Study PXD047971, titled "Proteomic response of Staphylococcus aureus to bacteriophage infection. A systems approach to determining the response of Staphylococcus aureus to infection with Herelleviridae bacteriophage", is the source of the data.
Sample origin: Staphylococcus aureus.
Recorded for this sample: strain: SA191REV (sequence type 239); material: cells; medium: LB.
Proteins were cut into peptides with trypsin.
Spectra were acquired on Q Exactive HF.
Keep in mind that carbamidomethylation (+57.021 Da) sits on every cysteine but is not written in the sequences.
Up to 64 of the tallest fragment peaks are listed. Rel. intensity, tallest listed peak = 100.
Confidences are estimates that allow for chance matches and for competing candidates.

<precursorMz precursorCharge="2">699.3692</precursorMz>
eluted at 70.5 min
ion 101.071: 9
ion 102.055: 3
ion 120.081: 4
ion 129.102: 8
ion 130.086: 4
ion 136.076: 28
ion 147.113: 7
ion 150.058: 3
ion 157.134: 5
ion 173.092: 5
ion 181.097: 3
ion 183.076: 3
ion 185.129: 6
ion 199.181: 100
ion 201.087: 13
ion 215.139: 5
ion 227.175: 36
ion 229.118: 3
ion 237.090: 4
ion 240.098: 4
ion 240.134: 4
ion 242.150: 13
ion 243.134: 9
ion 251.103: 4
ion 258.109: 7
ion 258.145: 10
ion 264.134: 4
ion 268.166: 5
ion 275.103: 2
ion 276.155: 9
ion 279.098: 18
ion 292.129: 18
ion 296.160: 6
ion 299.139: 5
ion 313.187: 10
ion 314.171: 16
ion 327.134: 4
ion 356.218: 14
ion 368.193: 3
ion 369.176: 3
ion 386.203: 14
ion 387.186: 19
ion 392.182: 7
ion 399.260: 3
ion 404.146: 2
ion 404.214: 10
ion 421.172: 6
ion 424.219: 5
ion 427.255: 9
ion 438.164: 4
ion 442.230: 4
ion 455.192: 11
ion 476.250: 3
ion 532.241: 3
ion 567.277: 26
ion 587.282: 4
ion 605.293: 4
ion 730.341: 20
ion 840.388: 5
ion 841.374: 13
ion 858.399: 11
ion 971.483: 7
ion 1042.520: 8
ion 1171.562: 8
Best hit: LIEAIQYYQEK [0.99]
PTMs: none | Formula: C65H100N14O20 | Precursor mass error: +0.0 ppm | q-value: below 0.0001 | Protein match: Probable dual-specificity RNA methyltransferase RlmN (rlmN, Q99UQ0) | Protein positions: 256-266 | Organism: Staphylococcus aureus | Neutral mass: 1396.724 Da
Annotation:
y1 +K 147.113
y2 +E 276.155
y3 +Q 404.214
y4 +Y 567.277
y5 +Y 730.341
y6 +Q 858.399
y7 +I 971.483
y8 +A 1042.520
y9 +E 1171.562
b2 +LI 227.175
b3 +E 356.218
b4 +A 427.255
y1-H2O 129.102
y1-NH3 130.086
y2-H2O 258.145
y3-H2O 386.203
y3-NH3 387.186
y6-H2O 840.388
y6-NH3 841.374
a2 199.181
a4 399.260
int AI-CO 157.134
int EA-CO 173.092
int EA-H2O 183.076
int AI 185.129
int EA 201.087
int IE-CO 215.139
int QE-H2O 240.098
int IQ 242.150
int IE 243.134
int QE 258.109
int QY-CO 264.134
int QY 292.129
int IEA-H2O 296.160
int YY-CO 299.139
int AIQ 313.187
int IEA 314.171
int YY 327.134
int YQE 421.172
int EAIQ 442.230
int QYY 455.192
int AIQY 476.250
imm Q 101.071
imm E 102.055
imm Y 136.076